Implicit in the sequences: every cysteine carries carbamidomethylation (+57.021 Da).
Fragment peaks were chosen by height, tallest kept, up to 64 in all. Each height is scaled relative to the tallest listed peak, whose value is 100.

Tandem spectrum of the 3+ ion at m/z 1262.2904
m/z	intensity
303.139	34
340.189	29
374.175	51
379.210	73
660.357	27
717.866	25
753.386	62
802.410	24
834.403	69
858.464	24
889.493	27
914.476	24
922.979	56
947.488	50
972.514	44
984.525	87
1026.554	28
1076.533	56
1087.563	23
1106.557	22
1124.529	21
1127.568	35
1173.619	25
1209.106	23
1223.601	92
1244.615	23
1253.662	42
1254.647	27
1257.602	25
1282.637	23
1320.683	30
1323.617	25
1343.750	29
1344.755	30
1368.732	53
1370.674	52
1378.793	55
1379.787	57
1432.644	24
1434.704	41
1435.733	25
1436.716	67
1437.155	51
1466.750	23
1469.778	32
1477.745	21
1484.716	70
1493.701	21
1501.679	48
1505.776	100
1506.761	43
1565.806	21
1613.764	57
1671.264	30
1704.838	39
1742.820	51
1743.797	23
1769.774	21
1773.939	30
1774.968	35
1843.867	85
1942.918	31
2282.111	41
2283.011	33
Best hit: LSELEDLLPSRPEVPN[Deamidated]IIGETEEVELQEFDSTR - 35%
Precursor neutral mass: 3783.849 Da
Ion assignments:
303.139	34	unknown
340.189	29	unknown
374.175	51	unknown
379.210	73	unknown
660.357	27	unknown
717.866	25	unknown
753.386	62	unknown
802.410	24	unknown
834.403	69	unknown
858.464	24	unknown
889.493	27	unknown
914.476	24	unknown
922.979	56	unknown
947.488	50	unknown
972.514	44	unknown
984.525	87	unknown
1026.554	28	unknown
1076.533	56	unknown
1087.563	23	unknown
1106.557	22	unknown
1124.529	21	y9
1127.568	35	unknown
1173.619	25	unknown
1209.106	23	unknown
1223.601	92	y10
1244.615	23	unknown
1253.662	42	b11
1254.647	27	unknown
1257.602	25	y22-H2O^2
1282.637	23	unknown
1320.683	30	unknown
1323.617	25	unknown
1343.750	29	unknown
1344.755	30	unknown
1368.732	53	unknown
1370.674	52	unknown
1378.793	55	unknown
1379.787	57	unknown
1432.644	24	unknown
1434.704	41	unknown
1435.733	25	unknown
1436.716	67	y25^2
1437.155	51	unknown
1466.750	23	unknown
1469.778	32	unknown
1477.745	21	unknown
1484.716	70	y26-NH3^2
1493.701	21	unknown
1501.679	48	unknown
1505.776	100	unknown
1506.761	43	unknown
1565.806	21	unknown
1613.764	57	unknown
1671.264	30	unknown
1704.838	39	unknown
1742.820	51	unknown
1743.797	23	unknown
1769.774	21	unknown
1773.939	30	unknown
1774.968	35	unknown
1843.867	85	unknown
1942.918	31	unknown
2282.111	41	unknown
2283.011	33	unknown

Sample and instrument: Material from Homo sapiens was analysed. Conditions of this sample: material: anti-Flag immunoprecipitate from whole-cell lysate; extract: Flag affinity pull-down, SDS-PAGE gel bands. Proteins were subjected to digestion with trypsin. Run on Q Exactive HF, fragmented with HCD.